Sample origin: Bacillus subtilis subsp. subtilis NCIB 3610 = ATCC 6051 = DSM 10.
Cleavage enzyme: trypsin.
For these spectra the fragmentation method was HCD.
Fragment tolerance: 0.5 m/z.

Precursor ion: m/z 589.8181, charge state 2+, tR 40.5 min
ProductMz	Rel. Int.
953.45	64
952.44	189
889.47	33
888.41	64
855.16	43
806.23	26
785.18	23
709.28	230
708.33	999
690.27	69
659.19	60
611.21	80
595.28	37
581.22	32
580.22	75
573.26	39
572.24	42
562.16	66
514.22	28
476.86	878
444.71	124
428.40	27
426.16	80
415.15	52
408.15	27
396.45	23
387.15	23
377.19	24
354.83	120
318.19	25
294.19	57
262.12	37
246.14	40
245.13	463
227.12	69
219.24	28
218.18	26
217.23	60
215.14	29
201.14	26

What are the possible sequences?
LIPM[+15.9949]PPGYFK
Confidence: 99%

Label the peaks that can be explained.
y2 = 294.19; y4 = 514.22; y5 = 611.21; y6 = 708.33; y6++ = 354.83; y8 = 952.44; y8++ = 476.86; b2 = 227.12; y6 13C = 709.28; y8 13C = 953.45

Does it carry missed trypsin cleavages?
No missed cleavages.